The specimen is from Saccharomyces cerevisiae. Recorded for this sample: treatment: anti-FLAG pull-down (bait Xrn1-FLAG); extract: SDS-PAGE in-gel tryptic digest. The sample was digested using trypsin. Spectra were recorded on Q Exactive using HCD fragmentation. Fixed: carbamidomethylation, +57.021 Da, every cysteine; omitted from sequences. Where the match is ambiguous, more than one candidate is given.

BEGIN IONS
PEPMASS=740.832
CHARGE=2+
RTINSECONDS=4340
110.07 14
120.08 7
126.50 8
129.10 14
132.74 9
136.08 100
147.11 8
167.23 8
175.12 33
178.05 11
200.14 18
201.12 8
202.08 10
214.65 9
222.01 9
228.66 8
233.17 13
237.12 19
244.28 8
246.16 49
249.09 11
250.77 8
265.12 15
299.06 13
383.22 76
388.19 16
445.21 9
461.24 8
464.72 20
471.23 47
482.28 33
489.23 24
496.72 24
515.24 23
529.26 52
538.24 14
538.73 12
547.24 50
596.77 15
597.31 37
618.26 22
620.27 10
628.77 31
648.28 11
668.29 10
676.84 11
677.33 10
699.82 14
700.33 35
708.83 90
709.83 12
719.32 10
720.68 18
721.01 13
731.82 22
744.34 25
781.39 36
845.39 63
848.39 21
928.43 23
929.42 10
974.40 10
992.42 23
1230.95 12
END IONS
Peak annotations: 175.12 (y(1)), 246.16 (y(2)), 383.22 (y(3)), 482.28 (y(4)), 597.31 (y(5)), 744.34 (y(6)), 845.39 (y(7)), 992.42 (y(8)), 496.72 (y(8)^2), 547.24 (y(9)^2), 388.19 (b(3)), 489.23 (b(4)), 618.26 (b(10)^2), 928.43 (y(8)-CH4SO), 464.72 (y(8)-CH4SO^2), 515.24 (y(9)-CH4SO^2), 538.24 (y(9)-H2O^2), 538.73 (y(9)-NH3^2), 471.23 (b(4)-H2O), 461.24 (a(4)), 708.83 (precursor-CH4SO^2), 731.82 (precursor-H2O^2), 237.12 (int(YT-CO)), 249.09 (int(TM(ox))), 265.12 (int(YT)), 110.07 (imm H), 136.08 (imm Y)
Rank 1: (pyro)-QLYTM(ox)TM(ox)DVHAR
Posterior probability: 99%
Formula: C62H97N17O21S2
Calculated monoisotopic mass: 1479.6486 Da
Bonds covered: 9 of 11
Protein match: RNA cytidine acetyltransferase (KRE33, P53914)
Protein positions: 160-171
Stretches of unproven order: Q1-Y3